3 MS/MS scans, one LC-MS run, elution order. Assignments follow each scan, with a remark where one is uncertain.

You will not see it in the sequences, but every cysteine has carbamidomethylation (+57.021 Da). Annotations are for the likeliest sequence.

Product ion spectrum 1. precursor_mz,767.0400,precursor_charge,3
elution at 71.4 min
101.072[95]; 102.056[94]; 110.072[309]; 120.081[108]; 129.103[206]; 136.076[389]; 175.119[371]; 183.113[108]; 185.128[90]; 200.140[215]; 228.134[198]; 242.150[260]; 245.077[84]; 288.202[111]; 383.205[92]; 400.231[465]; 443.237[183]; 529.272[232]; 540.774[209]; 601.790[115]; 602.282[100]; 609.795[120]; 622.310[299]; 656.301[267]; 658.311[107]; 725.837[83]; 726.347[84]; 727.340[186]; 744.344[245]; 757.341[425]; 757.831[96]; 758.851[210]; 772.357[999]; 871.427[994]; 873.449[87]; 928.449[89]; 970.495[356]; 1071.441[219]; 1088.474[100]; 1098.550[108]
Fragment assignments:
175.12  y1 +R
400.23  y3 +PQ
529.27  y4 +E
658.31  y5 +E
772.36  y6 +N
871.43  y7 +V
970.50  y8 +V
1098.55  y9 +Q
228.13  b2 +QV
1088.47  b9
383.21  y3-NH3
540.77  y9-H2O 2+
1071.44  b9-NH3
656.30  b11-H2O 2+
101.07  a1
200.14  a2
242.15  internal-IQ
245.08  internal-N(deam)E
102.06  E immonium
Proposed sequence: QVEKEETN(deam)EIQVVNEEPQR (prob. 80%) or Q(deam)VEKEETNEIQVVNEEPQR (prob. 20%)
The site of the modification is ambiguous.
From protein: Golgi membrane protein 1 (GOLM1, Q8NBJ4)

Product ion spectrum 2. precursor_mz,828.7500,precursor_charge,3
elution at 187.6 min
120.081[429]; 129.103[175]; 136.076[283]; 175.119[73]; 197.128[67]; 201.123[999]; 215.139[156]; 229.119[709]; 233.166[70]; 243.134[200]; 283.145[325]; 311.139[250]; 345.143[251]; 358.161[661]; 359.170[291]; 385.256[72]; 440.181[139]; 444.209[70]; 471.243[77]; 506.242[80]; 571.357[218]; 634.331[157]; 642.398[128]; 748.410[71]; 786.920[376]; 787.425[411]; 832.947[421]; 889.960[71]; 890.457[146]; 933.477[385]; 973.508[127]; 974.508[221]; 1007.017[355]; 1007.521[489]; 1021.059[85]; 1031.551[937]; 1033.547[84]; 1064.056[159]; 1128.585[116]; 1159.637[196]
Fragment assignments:
175.12  y1 +R
571.36  y5
642.40  y6 +A
1031.55  y9 +PEY
1159.64  y10 +K
832.95  y14 2+
890.46  y15 2+ +N(deam)
1007.52  y17 2+ +FS
1064.06  y18 2+ +L
1128.59  y19 2+ +E
229.12  b2 +DL
358.16  b3 +E
471.24  b4 +L
201.12  a2
215.14  internal-LE-CO
243.13  internal-LE
359.17  internal-PFN
506.24  internal-PFNF
634.33  internal-PFNFK
120.08  F immonium
136.08  Y immonium
Proposed sequence: DLELFSN(deam)PFNFKPEYAPISVR (prob. 70%) or DLELFSNPFNFKPEYAPISVR picked at isotope +1 (prob. 30%)
From protein: EPM2A-interacting protein 1 (EPM2AIP1, Q7L775)

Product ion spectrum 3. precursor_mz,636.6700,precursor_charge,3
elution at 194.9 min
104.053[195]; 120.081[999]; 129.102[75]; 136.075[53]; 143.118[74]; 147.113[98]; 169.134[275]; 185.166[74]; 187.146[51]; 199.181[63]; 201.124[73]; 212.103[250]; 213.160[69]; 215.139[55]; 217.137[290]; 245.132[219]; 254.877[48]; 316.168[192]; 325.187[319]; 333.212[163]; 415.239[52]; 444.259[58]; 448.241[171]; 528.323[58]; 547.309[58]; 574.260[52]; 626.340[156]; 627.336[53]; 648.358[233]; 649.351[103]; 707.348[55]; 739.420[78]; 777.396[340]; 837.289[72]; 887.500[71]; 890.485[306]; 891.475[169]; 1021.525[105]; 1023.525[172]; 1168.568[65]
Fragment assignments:
147.11  y1 +K
333.21  y3 +SV
448.24  y4 +D
547.31  y5 +V
648.36  y6 +T
777.40  y7 +E
890.49  y8 +L
1021.53  y9 +M
245.13  b2 +LM
316.17  b3 +A
415.24  b4 +V
626.34  b6 +PN
739.42  b7 +L
129.10  y1-H2O
217.14  a2
201.12  internal-TV
212.10  internal-PN
325.19  internal-PNL
104.05  M immonium
120.08  F immonium
Proposed sequence: LMAVPNLFMLETVDSVK picked at isotope +1 (prob. 90%)
PTMs: none; Calculated mass: 1905.9944 Da; Backbone bonds with an ion: 13 of 16; From protein: Pyridoxal phosphate homeostasis protein (PLPBP, O94903); Order not shown by the fragments: L1-M2, P5-N6, S15-V16

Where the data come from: The sample was obtained from Homo sapiens. Experimental condition: material: prostate tissue, formalin-fixed paraffin-embedded; method: Super-SILAC spike-in standard, SAX fractionation, Q Exactive; extract: whole cell protein extract, FASP digest. Digestion of the proteins employed trypsin. Peptide fragmentation: HCD.